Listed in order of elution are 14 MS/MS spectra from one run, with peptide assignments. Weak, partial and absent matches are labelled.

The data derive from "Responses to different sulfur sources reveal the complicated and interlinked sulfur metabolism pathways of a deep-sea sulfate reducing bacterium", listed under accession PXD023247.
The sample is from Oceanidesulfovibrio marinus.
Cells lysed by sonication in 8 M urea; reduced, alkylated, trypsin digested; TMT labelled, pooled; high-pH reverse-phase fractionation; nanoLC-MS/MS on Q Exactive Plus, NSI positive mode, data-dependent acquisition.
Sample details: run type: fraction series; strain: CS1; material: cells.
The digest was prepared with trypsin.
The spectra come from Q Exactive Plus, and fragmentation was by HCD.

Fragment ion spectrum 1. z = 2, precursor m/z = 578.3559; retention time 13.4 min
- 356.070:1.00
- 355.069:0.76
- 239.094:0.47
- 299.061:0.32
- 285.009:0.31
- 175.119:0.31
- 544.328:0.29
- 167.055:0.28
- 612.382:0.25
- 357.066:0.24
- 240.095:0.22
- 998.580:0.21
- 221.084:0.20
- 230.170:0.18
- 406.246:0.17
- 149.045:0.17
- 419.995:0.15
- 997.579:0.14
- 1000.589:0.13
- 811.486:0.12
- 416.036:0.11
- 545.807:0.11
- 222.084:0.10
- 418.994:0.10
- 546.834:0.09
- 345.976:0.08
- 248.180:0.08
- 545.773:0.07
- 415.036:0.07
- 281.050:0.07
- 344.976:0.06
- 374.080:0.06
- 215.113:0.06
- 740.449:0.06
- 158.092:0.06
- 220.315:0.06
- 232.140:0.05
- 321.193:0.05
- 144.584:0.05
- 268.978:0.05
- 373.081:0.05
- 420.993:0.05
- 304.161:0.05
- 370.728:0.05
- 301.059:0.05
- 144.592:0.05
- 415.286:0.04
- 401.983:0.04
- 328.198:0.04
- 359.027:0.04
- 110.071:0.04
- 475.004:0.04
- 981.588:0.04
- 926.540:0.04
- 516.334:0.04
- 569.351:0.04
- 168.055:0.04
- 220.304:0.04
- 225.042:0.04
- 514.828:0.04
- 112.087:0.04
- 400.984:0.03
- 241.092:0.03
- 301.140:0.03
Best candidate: [TMT6plex]-KGEPVAIGR (70%); alternatively K[TMT6plex]GEPVAIGR (15%); alternatively other (15%)
The site of the modification is ambiguous.
Precursor neutral mass: 1154.697 Da
Peak annotations (best match):
- 112.087: imm R-NH3
- 158.092: y1-NH3
- 175.119: y1
- 215.113: y2-NH3
- 230.170: cleaved tag
- 232.140: y2
- 321.193: b4^2
- 328.198: y3-NH3
- 370.728: b5^2
- 406.246: b6^2
- 415.286: b2
- 516.334: a3
- 544.328: b3
- 569.351: precursor-H2O^2
- 612.382: y6
- 740.449: b5
- 811.486: b6
- 981.588: b8

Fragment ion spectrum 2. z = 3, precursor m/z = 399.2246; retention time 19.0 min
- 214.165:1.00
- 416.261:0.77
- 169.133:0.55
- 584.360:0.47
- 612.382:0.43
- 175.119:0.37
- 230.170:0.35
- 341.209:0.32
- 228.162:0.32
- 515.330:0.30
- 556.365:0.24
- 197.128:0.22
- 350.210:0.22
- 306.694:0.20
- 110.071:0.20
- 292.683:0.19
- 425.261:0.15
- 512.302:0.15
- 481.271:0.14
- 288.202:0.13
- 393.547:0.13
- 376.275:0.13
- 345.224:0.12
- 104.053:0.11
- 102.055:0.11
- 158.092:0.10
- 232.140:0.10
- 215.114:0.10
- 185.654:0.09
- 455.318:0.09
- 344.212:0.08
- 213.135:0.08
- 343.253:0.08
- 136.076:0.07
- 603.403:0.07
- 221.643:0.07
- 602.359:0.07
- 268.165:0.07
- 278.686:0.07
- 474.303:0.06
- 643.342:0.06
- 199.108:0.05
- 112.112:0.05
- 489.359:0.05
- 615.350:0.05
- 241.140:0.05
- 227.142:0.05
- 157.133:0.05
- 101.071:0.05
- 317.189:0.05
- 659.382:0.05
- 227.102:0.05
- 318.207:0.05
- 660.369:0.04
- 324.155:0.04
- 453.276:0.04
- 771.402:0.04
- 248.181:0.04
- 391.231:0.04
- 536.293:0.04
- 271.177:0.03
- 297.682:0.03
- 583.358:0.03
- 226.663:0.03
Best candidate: [TMT6plex]-LHM[Dioxidation]QHIR (50%); alternatively other (50%)
Precursor neutral mass: 1194.652 Da
Peak annotations:
- 101.071: imm Q
- 104.053: imm M
- 110.071: imm H
- 158.092: y1-NH3
- 175.119: y1
- 213.135: y3^2
- 230.170: cleaved tag
- 271.177: y2-NH3
- 288.202: y2
- 343.253: b1
- 393.547: precursor-NH3^3
- 425.261: y3
- 536.293: y4-NH3
- 615.350: a3
- 643.342: b3
- 771.402: b4

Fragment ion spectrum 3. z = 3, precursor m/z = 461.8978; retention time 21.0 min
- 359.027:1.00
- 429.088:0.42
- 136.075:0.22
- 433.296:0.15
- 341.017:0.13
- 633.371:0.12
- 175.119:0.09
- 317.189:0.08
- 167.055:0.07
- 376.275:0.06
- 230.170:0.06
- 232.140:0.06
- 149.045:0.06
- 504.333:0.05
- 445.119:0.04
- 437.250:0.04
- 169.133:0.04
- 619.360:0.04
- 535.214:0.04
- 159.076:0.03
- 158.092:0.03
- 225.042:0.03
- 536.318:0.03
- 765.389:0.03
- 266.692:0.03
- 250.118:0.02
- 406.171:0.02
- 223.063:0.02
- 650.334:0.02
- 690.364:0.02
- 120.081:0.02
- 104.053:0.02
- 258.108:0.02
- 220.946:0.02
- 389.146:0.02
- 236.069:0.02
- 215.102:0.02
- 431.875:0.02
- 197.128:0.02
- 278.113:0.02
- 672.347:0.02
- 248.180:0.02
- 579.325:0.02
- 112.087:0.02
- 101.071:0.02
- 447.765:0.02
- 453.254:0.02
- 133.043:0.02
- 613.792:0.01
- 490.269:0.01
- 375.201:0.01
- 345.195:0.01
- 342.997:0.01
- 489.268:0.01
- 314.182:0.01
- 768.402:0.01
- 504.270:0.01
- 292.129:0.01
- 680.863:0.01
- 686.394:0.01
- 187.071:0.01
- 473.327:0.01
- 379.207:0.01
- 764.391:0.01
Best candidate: NYQEMVDAGK[TMT6plex] (95%)
Precursor mass error: +0.9 ppm | Intensity explained: 20% | Bonds covered: 7 of 9 | Precursor neutral mass: 1382.672 Da
Peak annotations:
- 101.071: imm Q
- 104.053: imm M
- 136.075: imm Y
- 230.170: cleaved tag
- 250.118: a2
- 278.113: b2
- 376.275: y1
- 389.146: b3-NH3
- 406.171: b3
- 433.296: y2
- 504.333: y3
- 535.214: b4
- 619.360: y4

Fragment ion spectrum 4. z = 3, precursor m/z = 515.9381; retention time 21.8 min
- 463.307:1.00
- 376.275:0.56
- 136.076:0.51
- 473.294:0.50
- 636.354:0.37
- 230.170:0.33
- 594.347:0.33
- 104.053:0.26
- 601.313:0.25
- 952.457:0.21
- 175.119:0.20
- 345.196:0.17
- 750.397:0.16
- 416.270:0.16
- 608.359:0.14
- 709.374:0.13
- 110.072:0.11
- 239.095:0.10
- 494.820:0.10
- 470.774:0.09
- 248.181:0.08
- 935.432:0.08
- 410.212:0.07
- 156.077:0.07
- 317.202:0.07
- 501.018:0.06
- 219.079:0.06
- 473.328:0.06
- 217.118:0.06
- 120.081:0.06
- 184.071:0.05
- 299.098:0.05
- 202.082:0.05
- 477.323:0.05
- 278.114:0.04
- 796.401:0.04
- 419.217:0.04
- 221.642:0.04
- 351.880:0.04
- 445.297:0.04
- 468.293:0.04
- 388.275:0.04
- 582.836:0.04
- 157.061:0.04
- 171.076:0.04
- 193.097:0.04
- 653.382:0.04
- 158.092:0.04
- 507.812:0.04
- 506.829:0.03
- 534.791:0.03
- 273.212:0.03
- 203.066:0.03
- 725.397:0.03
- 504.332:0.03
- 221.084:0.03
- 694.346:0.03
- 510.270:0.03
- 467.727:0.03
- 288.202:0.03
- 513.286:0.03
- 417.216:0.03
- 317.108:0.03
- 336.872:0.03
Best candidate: [TMT6plex]-SVGYNSDMSK[TMT6plex] (99%)
Precursor mass error: +0.9 ppm | Intensity explained: 69% | Bonds covered: 9 of 9 | Precursor neutral mass: 1544.792 Da
Peak annotations:
- 104.053: imm M
- 136.076: imm Y
- 184.071: int NS-H2O
- 202.082: int NS
- 203.066: int SD
- 219.079: int MS
- 230.170: cleaved tag
- 278.114: int YN
- 299.098: int NSD-H2O
- 317.108: int NSD
- 317.202: b1
- 376.275: y1
- 388.275: a2
- 416.270: b2
- 445.297: a3
- 463.307: y2
- 473.294: b3
- 594.347: y3
- 608.359: a4
- 636.354: b4
- 709.374: y4
- 750.397: b5
- 796.401: y5
- 935.432: b7-NH3
- 952.457: b7

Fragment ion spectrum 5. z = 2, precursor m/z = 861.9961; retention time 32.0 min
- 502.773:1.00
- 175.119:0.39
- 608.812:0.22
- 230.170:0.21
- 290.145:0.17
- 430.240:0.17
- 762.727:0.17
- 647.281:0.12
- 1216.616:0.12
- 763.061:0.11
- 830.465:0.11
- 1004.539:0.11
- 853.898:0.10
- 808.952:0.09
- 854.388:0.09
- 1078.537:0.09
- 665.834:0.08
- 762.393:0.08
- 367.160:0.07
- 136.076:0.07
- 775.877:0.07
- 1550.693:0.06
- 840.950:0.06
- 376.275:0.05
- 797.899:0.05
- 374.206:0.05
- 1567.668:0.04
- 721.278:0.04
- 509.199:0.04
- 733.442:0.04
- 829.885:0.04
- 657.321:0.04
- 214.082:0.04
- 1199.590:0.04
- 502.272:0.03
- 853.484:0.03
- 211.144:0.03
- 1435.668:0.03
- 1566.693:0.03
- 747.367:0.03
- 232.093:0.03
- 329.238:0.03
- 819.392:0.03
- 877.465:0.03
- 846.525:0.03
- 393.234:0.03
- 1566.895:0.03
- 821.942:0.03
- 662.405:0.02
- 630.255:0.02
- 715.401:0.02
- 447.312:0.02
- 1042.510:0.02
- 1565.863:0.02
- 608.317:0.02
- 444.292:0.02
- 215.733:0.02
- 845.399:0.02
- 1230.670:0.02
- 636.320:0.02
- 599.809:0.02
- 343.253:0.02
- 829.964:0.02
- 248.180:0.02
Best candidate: [TMT6plex]-YNEGALIASQAK[TMT6plex] (85%); alternatively other (15%)
Precursor mass error: +3.4 ppm | Intensity explained: 11% | Bonds covered: 7 of 11 | Precursor neutral mass: 1721.978 Da
Peak annotations:
- 136.076: imm Y
- 230.170: cleaved tag
- 376.275: y1
- 393.234: b1
- 447.312: y2
- 636.320: b3
- 662.405: y4
- 733.442: y5
- 846.525: y6
- 853.484: precursor-NH3^2
- 877.465: b6

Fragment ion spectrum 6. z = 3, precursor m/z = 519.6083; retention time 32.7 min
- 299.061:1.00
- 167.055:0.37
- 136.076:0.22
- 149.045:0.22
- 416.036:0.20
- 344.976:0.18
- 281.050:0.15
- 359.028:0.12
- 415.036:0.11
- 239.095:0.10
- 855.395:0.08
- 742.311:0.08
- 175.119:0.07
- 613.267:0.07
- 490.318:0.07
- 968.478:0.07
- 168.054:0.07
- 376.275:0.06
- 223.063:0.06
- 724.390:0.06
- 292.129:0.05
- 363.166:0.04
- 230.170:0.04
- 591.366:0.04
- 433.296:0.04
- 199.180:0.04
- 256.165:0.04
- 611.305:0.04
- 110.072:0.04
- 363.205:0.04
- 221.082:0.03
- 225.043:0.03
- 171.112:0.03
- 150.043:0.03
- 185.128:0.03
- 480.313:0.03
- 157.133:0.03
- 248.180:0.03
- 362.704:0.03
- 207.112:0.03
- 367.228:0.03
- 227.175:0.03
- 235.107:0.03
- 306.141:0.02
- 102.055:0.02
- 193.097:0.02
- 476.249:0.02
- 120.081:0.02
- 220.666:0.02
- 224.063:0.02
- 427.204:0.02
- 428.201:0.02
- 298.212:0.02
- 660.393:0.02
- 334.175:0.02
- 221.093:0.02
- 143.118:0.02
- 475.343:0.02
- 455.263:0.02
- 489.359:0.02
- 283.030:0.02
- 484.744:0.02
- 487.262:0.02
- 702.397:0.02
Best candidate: LGYAAIIIEGEHDR (98%)
Precursor mass error: +2.3 ppm | Intensity explained: 17% | Bonds covered: 9 of 13 | Precursor neutral mass: 1555.803 Da
Peak annotations:
- 102.055: imm E
- 110.072: imm H
- 136.076: imm Y
- 143.118: a2
- 171.112: b2
- 175.119: y1
- 334.175: b3
- 427.204: y3
- 428.201: y7^2
- 476.249: b5
- 484.744: y8^2
- 613.267: y5
- 742.311: y6
- 855.395: y7
- 968.478: y8

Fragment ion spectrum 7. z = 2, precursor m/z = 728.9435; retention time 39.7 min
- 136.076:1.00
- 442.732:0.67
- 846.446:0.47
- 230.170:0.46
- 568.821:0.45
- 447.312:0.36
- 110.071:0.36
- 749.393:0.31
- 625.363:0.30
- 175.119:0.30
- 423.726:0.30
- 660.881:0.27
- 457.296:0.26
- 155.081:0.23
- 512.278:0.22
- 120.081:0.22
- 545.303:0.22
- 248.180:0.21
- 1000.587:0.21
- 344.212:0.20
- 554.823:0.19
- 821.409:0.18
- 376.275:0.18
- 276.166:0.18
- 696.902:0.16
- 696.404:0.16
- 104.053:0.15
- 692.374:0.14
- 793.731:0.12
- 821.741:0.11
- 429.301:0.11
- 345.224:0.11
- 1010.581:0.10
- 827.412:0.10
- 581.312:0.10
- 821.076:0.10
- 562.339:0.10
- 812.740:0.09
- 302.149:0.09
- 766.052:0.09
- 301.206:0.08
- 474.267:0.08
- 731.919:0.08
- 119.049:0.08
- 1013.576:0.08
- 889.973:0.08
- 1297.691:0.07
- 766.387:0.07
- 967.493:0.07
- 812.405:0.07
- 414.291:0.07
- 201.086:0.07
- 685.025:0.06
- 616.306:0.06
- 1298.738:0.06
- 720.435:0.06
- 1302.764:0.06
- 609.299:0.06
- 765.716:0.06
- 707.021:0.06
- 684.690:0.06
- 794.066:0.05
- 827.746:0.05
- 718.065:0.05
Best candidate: [TMT6plex]-NLPELVDAK[TMT6plex] (65%); alternatively other (35%)
Precursor neutral mass: 1455.872 Da
Peak annotations:
- 230.170: cleaved tag
- 344.212: b1
- 376.275: y1
- 429.301: a2
- 447.312: y2
- 457.296: b2
- 562.339: y3
- 1000.587: y7

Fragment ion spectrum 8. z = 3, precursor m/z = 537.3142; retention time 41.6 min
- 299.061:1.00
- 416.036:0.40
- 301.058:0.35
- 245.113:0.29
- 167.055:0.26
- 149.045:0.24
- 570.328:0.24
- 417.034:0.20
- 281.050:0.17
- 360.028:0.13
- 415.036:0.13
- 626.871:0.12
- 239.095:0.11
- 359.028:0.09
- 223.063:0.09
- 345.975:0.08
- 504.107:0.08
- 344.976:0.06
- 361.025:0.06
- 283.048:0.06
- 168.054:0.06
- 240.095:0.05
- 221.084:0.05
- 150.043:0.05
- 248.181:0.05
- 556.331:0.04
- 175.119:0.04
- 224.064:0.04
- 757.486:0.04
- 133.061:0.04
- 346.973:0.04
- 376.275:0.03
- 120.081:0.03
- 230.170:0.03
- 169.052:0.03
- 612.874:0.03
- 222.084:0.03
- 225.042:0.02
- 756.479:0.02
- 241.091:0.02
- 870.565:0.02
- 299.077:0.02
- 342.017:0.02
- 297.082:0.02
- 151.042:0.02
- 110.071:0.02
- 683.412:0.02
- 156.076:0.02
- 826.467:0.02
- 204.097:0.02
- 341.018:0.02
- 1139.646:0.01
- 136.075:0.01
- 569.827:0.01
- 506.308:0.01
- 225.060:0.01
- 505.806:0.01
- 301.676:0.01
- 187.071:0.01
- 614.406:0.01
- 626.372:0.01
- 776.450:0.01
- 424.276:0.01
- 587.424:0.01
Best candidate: [TMT6plex]-K[TMT6plex]PYYQ[Deamidated]IIPE (60%); alternatively other (40%)
Precursor neutral mass: 1608.921 Da
Peak annotations:
- 136.075: imm Y
- 230.170: cleaved tag
- 245.113: y2
- 424.276: b3^2
- 505.806: b4^2
- 506.308: b4^2 M+1
- 570.328: b5^2
- 587.424: b1
- 626.871: b6^2
- 683.412: b7^2
- 1139.646: b5

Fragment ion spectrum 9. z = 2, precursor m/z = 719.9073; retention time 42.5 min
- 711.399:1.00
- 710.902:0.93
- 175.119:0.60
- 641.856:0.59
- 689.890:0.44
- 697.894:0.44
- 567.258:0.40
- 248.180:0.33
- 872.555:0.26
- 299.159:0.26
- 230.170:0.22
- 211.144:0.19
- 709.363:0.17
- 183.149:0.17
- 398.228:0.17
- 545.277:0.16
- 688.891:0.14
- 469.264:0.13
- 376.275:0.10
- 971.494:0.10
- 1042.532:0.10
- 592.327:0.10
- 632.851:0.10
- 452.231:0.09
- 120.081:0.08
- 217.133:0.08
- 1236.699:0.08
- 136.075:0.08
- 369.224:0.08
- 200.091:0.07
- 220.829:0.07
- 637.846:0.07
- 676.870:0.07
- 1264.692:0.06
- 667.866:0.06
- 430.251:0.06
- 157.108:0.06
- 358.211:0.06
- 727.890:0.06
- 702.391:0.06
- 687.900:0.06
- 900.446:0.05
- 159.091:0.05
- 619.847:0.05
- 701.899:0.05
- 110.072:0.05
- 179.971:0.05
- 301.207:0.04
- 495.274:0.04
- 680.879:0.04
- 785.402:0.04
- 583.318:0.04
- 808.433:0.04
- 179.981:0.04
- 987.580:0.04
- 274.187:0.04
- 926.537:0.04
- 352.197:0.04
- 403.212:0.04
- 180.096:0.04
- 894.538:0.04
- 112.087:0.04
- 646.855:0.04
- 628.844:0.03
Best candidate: [TMT6plex]-AEDGTILTLVR with a sodium ion in place of a proton (+21.982 Da) (unlocalised) (90%)
Precursor neutral mass: 1437.800 Da
Peak annotations:
- 112.087: imm R-NH3
- 157.108: y1-H2O
- 175.119: y1
- 230.170: cleaved tag
- 274.187: y2
- 301.207: b1
- 452.231: b2
- 567.258: b3
- 710.902: precursor-H2O^2
- 711.399: precursor-NH3^2
- 872.555: y8
- 987.580: y9
- 1236.699: a10
- 1264.692: b10

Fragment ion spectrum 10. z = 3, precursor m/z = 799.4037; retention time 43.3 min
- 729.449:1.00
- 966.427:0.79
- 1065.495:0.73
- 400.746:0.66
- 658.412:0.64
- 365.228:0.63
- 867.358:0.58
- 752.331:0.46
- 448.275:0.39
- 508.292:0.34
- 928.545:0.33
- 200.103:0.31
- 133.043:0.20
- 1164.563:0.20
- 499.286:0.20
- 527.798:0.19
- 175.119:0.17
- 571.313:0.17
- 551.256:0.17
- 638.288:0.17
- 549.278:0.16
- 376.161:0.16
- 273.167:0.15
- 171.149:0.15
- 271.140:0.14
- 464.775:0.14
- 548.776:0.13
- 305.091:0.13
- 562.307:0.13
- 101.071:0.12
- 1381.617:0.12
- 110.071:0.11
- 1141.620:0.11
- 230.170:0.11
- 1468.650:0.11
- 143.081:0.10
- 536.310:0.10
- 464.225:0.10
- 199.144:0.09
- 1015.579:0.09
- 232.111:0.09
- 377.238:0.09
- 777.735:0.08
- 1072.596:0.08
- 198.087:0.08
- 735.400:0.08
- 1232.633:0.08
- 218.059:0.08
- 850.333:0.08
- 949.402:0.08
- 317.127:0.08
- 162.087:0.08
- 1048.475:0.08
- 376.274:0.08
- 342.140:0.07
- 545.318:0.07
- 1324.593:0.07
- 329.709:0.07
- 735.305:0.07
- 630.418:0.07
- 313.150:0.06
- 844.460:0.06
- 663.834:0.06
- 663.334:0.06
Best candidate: [TMT6plex]-FAPIAAQSGC[Carbamidomethyl]VVVDNSSAW[Dioxidation]R (90%)
Precursor mass error: +4.1 ppm | Intensity explained: 67% | Bonds covered: 16 of 19 | Precursor neutral mass: 2395.189 Da
Peak annotations:
- 101.071: imm Q
- 133.043: imm C(cam)
- 143.081: int AA
- 171.149: int VV-CO
- 175.119: y1
- 199.144: int VV
- 200.103: int AQ
- 218.059: int GC[Carbamidomethyl]
- 230.170: cleaved tag
- 271.140: int AAQ
- 305.091: int SGC[Carbamidomethyl]
- 317.127: int GC[Carbamidomethyl]V
- 376.161: y2-NH3
- 377.238: b1
- 448.275: b2
- 464.225: y3
- 551.256: y4
- 630.418: a4
- 638.288: y5
- 658.412: b4
- 729.449: b5
- 735.305: y6-NH3
- 752.331: y6
- 850.333: y7-NH3
- 867.358: y7
- 928.545: b7
- 949.402: y8-NH3
- 966.427: y8
- 1015.579: b8
- 1048.475: y9-NH3
- 1065.495: y9
- 1072.596: b9
- 1164.563: y10
- 1232.633: b10
- 1324.593: y11
- 1381.617: y12
- 1468.650: y13

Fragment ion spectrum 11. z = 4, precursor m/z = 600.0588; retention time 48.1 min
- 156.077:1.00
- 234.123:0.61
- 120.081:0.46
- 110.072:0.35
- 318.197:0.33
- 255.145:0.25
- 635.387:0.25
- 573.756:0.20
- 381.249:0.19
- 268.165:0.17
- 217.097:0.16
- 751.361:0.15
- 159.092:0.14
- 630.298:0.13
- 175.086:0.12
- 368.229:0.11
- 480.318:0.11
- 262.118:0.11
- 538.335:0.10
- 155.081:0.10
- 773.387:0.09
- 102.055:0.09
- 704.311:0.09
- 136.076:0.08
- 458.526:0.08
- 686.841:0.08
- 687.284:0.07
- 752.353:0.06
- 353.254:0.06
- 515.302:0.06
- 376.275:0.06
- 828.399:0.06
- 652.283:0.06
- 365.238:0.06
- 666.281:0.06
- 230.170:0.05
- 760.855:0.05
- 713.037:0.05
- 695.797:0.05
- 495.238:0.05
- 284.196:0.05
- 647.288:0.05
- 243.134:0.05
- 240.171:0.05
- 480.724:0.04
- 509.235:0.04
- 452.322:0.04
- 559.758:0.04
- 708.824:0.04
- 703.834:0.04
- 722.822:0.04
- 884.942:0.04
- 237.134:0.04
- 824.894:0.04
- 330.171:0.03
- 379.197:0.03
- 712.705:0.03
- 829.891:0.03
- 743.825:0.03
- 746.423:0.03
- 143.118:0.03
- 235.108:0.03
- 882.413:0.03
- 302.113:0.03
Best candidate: [TMT6plex]-NFGEWDYHEILEPGILVH (90%)
Precursor mass error: +2.4 ppm | Intensity explained: 57% | Bonds covered: 7 of 17 | Precursor neutral mass: 2396.206 Da
Peak annotations:
- 102.055: imm E
- 110.072: imm H
- 120.081: imm F
- 136.076: imm Y
- 155.081: int PG
- 156.077: y1
- 159.092: imm W
- 230.170: cleaved tag
- 237.134: y2-H2O
- 243.134: int EI
- 255.145: y2
- 268.165: int PGI
- 284.196: int GIL
- 302.113: int WD
- 318.197: y6^2
- 368.229: y3
- 381.249: int PGIL
- 480.318: int PGILV
- 538.335: y5
- 635.387: y6
- 695.797: b9-NH3^2
- 704.311: b9^2
- 746.423: y7-H2O
- 760.855: b10^2

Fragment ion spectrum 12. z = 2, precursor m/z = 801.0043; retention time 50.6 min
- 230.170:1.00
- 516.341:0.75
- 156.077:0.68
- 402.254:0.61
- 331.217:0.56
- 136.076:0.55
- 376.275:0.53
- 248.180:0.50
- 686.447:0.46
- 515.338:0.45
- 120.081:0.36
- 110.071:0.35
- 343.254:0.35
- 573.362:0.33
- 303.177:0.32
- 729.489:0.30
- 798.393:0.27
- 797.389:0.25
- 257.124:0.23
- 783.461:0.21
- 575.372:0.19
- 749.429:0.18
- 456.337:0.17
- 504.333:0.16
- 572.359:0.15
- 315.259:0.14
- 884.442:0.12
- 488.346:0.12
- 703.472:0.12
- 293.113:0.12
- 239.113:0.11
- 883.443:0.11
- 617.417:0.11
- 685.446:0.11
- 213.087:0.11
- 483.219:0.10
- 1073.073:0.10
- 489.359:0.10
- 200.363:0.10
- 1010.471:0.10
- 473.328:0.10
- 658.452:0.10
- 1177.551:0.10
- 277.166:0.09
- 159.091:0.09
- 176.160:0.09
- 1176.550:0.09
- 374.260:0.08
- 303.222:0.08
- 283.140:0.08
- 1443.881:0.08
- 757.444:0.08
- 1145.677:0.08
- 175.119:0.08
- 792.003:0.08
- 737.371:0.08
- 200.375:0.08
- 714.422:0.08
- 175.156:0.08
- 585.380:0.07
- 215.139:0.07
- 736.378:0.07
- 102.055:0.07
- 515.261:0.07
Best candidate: [TMT6plex]-LLGTADALGALK[TMT6plex] (60%); alternatively other (40%)
Precursor neutral mass: 1599.994 Da
Peak annotations:
- 230.170: cleaved tag
- 315.259: a1
- 343.254: b1
- 376.275: y1
- 456.337: b2
- 489.359: y2
- 617.417: y4
- 685.446: b5
- 792.003: precursor-H2O^2
- 1145.677: y10

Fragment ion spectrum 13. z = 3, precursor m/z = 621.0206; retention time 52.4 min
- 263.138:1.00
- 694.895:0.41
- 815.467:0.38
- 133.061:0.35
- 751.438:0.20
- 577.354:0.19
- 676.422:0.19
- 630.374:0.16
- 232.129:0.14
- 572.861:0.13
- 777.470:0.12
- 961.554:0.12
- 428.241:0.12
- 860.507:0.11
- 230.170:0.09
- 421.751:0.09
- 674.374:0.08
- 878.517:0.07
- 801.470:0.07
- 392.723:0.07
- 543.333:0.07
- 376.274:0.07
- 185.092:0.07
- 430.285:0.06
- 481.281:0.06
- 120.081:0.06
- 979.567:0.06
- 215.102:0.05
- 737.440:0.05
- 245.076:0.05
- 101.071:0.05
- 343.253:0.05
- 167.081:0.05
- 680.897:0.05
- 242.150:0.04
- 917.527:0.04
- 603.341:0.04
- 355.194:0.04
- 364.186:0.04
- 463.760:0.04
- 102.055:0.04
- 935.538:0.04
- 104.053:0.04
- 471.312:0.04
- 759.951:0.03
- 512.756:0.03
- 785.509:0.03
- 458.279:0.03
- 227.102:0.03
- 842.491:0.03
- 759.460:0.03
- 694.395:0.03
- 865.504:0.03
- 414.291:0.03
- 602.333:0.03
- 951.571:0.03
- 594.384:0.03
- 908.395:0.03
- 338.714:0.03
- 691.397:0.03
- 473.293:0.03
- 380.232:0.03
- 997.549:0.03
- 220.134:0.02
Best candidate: [TMT6plex]-IAEMLK[TMT6plex]DELQVN (99%)
Precursor mass error: -1.7 ppm | Intensity explained: 39% | Bonds covered: 10 of 11 | Precursor neutral mass: 1860.040 Da
Peak annotations:
- 101.071: imm Q
- 102.055: imm E
- 104.053: imm M
- 133.061: y1
- 215.102: y2-NH3
- 230.170: cleaved tag
- 232.129: y2
- 343.253: b1
- 414.291: b2
- 543.333: b3
- 572.861: b6^2
- 602.333: int K[TMT6plex]DE
- 630.374: b7^2
- 674.374: b4
- 694.895: b8^2
- 751.438: b9^2
- 815.467: b10^2

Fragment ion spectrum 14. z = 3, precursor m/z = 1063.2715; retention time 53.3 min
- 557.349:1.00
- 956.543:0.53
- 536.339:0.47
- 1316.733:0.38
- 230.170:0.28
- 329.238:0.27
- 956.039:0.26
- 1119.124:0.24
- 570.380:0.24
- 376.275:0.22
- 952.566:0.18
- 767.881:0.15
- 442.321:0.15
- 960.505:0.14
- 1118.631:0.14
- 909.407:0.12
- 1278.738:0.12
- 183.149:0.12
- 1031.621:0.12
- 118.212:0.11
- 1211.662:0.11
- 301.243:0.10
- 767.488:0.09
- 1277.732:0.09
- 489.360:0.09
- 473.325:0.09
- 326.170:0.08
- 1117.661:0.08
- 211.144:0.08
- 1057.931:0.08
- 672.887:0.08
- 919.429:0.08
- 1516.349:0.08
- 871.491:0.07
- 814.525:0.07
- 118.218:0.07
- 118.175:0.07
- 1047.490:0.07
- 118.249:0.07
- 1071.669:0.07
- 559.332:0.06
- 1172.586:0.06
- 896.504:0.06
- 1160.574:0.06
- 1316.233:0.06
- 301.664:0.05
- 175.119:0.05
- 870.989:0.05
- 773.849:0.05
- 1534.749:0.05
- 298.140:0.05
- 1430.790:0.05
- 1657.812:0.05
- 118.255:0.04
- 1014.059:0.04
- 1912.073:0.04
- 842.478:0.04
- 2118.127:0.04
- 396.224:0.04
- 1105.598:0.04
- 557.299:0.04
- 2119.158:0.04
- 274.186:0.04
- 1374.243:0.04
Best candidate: [TMT6plex]-VIN[Deamidated]PLGQPIDGLGPIEASDTRPVELK[TMT6plex] (99%)
Precursor mass error: +0.7 ppm | Intensity explained: 67% | Bonds covered: 13 of 25 | Precursor neutral mass: 3186.793 Da
Peak annotations:
- 183.149: int PL-CO
- 211.144: int PL
- 230.170: cleaved tag
- 301.243: a1
- 326.170: int IN[Deamidated]P
- 329.238: b1
- 376.275: y1
- 396.224: int PLGQ
- 442.321: b2
- 489.360: y2
- 536.339: y7^2
- 557.349: b3
- 672.887: y10^2
- 767.488: b5
- 814.525: y5
- 842.478: y13^2
- 870.989: y14^2
- 871.491: y14^2 M+1
- 952.566: b7
- 956.039: y16^2
- 956.543: y16^2 M+1
- 1071.669: y7
- 1118.631: y19^2
- 1119.124: y19^2 M+1
- 1277.732: b10
- 1278.738: b10 M+1
- 1316.233: y23^2
- 1316.733: b11-H2O